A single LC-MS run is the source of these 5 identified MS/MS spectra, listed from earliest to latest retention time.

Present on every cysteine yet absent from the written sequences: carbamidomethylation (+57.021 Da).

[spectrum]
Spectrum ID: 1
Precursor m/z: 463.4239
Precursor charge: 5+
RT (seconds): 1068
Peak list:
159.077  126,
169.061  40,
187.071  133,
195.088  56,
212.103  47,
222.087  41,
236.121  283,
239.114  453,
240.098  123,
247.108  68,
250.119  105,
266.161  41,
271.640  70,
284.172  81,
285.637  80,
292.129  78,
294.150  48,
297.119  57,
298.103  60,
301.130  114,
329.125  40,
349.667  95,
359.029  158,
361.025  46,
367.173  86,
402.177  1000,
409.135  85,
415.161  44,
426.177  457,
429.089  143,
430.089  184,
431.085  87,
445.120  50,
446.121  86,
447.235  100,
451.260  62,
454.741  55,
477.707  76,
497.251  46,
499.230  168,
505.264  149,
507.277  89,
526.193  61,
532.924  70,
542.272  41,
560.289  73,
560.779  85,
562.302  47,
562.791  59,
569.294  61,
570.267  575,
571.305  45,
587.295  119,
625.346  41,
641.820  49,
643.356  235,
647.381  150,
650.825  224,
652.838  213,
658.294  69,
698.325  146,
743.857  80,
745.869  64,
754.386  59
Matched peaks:
159.077,int(GE-CO)
169.061,int(GE-H2O)
187.071,int(GE)
239.114,b_2
250.119,b_4 2+
266.161,y_2-H2O
284.172,y_2
285.637,b_5 2+
292.129,int(YQ)
301.130,int(HY)
349.667,b_6 2+
367.173,int(QTH)
402.177,b_3
447.235,y_3
454.741,y_7 2+
497.251,int(PVYH)
499.230,b_4
505.264,y_8 2+
542.272,a_5
560.289,y_9-H2O 2+
560.779,y_9-NH3 2+
569.294,y_9 2+
570.267,b_5
641.820,y_10-H2O 2+
643.356,y_5
650.825,y_10 2+
698.325,b_6
743.857,y_12 2+
754.386,y_6-NH3
Ranked matches:
#1 THYPAQQGEYQTHQPVYHK picked at isotope +1 (90%)

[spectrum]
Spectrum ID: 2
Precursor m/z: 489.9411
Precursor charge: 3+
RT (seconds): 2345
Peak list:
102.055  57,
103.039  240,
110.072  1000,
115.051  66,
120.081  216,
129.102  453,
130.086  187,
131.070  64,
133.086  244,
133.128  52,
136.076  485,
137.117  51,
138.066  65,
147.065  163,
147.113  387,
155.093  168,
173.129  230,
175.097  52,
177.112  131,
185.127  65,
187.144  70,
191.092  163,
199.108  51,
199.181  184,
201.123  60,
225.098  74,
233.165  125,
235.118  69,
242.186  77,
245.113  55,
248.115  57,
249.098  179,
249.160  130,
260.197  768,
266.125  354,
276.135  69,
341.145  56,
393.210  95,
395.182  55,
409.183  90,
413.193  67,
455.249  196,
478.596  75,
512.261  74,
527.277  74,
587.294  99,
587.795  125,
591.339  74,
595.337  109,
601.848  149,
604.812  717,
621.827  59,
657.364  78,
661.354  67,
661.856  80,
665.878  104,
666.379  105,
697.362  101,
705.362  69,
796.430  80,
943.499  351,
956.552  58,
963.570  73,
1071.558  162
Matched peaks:
110.072,imm. H
120.081,imm. F
129.102,y_1-H2O
130.086,y_1-NH3
147.113,y_1
173.129,int(LS-CO)
201.123,int(LS)
242.186,y_2-H2O
248.115,b_2-H2O
249.098,b_2-NH3
260.197,y_2
266.125,b_2
276.135,int(QF)
341.145,int(PQD)
395.182,b_3-H2O
413.193,b_3
512.261,b_4
601.848,y_10 2+
604.812,b_10 2+
657.364,y_11-NH3 2+
661.354,b_11 2+
661.856,b_11 2+ 13C
665.878,y_11 2+
666.379,y_11 2+ 13C
956.552,y_8
Ranked matches:
#1 HQFVLSRPQDLK (99%)
Precursor error: +1.4 ppm

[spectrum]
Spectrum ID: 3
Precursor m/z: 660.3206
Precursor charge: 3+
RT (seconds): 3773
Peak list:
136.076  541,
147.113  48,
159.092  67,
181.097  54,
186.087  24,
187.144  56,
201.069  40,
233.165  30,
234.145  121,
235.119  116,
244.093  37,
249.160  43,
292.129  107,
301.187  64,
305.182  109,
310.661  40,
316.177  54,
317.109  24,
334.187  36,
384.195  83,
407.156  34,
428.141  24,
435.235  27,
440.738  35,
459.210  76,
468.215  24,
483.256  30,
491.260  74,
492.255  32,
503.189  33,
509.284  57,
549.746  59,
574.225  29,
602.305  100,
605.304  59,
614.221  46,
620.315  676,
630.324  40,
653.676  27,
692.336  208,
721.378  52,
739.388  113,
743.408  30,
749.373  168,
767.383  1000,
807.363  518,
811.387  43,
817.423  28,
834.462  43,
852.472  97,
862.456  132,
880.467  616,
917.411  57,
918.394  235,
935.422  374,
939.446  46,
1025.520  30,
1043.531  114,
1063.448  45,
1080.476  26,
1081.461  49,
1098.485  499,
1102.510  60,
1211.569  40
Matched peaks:
136.076,imm. Y
147.113,y_1
159.092,imm. W
186.087,int(GQ)
234.145,y_2
235.119,b_2
244.093,int(QD)
292.129,int(YQ)
305.182,y_3
310.661,b_6 2+
316.177,b_3-H2O
317.109,int(DSN)
334.187,b_3
384.195,b_7 2+
407.156,int(YQD)
435.235,b_4
440.738,b_8 2+
459.210,y_8-H2O 2+
468.215,y_8 2+
483.256,int(PVTGQ)
491.260,y_4
492.255,b_5
503.189,int(DSNW)
549.746,y_9 2+
602.305,b_6-H2O
605.304,y_5
620.315,b_6
630.324,int(PVTGQF)
692.336,y_6
739.388,a_7
749.373,b_7-H2O
767.383,b_7
807.363,y_7
852.472,a_8
862.456,b_8-H2O
880.467,b_8
917.411,y_8-H2O
918.394,y_8-NH3
935.422,y_8
1025.520,b_9-H2O
1043.531,b_9
1080.476,y_9-H2O
1081.461,y_9-NH3
1098.485,y_9
1211.569,y_10
Ranked matches:
#1 HPVTGQFLYQDSNWASK picked at isotope +1 (90%)

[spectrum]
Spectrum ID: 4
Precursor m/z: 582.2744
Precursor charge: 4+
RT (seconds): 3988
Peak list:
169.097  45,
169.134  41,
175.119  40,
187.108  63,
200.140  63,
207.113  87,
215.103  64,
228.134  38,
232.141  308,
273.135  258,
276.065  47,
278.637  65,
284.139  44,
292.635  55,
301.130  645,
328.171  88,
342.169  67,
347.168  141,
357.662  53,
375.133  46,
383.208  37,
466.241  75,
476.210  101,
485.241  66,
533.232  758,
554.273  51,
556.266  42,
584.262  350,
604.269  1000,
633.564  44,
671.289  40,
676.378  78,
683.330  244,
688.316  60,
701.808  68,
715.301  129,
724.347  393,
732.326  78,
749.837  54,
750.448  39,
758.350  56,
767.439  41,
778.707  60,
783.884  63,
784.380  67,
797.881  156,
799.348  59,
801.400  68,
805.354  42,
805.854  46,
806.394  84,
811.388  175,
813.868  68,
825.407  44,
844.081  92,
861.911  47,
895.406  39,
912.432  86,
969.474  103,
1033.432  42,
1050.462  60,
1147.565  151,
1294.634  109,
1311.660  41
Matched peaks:
175.119,y_1
200.140,int(VQ-CO)
228.134,int(VQ)
232.141,y_2
273.135,a_2
284.139,int(PW)
292.635,b_4 2+
301.130,b_2
342.169,b_5 2+
347.168,y_3
357.662,y_7-H2O 2+
383.208,int(PWV)
476.210,y_4
533.232,y_5
556.266,a_4
584.262,b_4
604.269,y_6
683.330,b_5
701.808,y_14 2+
715.301,y_7-NH3
724.347,b_13 2+
732.326,y_7
749.837,y_15-NH3 2+
758.350,y_15 2+
797.881,b_14 2+
811.388,b_6
813.868,y_16-NH3 2+
861.911,b_15 2+
1033.432,y_10-NH3
1050.462,y_10
Ranked matches:
#1 HYPWVQLSGHAGNFQAGEDGR (99%)
Precursor error: +0.4 ppm

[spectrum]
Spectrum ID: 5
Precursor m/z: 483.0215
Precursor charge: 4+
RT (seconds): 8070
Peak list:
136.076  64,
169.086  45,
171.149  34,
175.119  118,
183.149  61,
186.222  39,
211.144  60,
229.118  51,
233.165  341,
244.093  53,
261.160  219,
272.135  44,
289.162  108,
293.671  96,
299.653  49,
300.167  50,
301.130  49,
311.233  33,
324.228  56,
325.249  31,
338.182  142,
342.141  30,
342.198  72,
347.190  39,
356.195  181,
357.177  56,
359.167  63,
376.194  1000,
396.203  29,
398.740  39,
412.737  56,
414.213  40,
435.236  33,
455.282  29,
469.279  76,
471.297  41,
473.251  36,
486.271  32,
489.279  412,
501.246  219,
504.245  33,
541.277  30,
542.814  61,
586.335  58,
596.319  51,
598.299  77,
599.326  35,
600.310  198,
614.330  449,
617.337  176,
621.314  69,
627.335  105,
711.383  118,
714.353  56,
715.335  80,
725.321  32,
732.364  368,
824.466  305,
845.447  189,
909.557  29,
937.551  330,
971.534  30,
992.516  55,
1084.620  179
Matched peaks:
136.076,imm. Y
175.119,y_1
183.149,int(LP-CO)
211.144,int(LP)
229.118,int(ID)
233.165,int(LF-CO)
244.093,int(DQ)
261.160,int(LF)
272.135,y_2-NH3
289.162,y_2
300.167,y_5-H2O 2+
301.130,int(HY)
324.228,int(LPI)
338.182,b_3
347.190,b_6-H2O 2+
356.195,b_6 2+
357.177,int(IDQ)
359.167,y_3-NH3
376.194,y_3
412.737,b_7 2+
414.213,int(HYL)
469.279,b_8 2+
471.297,int(PILF)
473.251,a_4
489.279,y_4
501.246,b_4
504.245,int(FIDQ)
542.814,b_9 2+
586.335,a_5
596.319,b_5-H2O
599.326,y_5-H2O
600.310,y_5-NH3
614.330,b_5
617.337,y_5
711.383,b_6
714.353,y_6-H2O
715.335,y_6-NH3
732.364,y_6
824.466,b_7
845.447,y_7
909.557,a_8
937.551,b_8
992.516,y_8
1084.620,b_9
Ranked matches:
#1 TVHYLPILFIDQLSNR (99%)
Precursor error: +2.5 ppm

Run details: The sample was taken from Homo sapiens. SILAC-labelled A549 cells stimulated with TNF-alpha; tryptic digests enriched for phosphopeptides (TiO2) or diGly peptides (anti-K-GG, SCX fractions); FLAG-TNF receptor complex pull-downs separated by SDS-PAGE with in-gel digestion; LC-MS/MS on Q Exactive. Digestion: trypsin. Ion dissociation was performed by HCD.